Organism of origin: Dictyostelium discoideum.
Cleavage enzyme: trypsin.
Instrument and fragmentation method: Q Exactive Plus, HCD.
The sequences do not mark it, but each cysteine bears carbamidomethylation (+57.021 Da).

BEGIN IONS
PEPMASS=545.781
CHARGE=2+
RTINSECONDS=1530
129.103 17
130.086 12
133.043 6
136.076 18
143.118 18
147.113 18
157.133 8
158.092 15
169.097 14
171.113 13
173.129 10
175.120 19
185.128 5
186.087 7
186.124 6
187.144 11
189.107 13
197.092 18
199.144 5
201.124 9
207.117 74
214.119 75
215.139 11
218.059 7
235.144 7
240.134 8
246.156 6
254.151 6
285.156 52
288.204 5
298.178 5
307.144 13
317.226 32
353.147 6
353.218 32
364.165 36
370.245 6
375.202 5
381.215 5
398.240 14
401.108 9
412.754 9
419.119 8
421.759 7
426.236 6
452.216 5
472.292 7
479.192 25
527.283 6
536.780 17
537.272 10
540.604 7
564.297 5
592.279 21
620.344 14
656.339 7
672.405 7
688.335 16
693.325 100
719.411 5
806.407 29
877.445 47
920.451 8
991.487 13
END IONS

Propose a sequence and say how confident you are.
VNAITLDGCK
Match probability: 99%

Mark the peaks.
y_1-H2O+ 129.103; y_1-NH3+ 130.086; imm C(cam) 133.043; y_1+ 147.113; int AI-CO 157.133; int NA-CO 158.092; int AI 185.128; int NA 186.087; a_2+ 186.124; int IT-CO 187.144; b_2-NH3+ 197.092; b_2+ 214.119; int IT 215.139; int GC 218.059; b_3+ 285.156; y_2+ 307.144; y_3+ 364.165; a_4+ 370.245; b_4-NH3+ 381.215; b_4+ 398.240; y_4+ 479.192; precursor-H2O++ 536.780; precursor-NH3++ 537.272; y_5+ 592.279; y_6+ 693.325; y_7+ 806.407; y_8+ 877.445; y_9+ 991.487

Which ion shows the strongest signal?
That's y_6+ at m/z 693.325, in other words the last 6 residues (TLDGCK), charge 1+.

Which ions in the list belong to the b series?
b2, b3 and b4.

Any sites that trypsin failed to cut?
None present.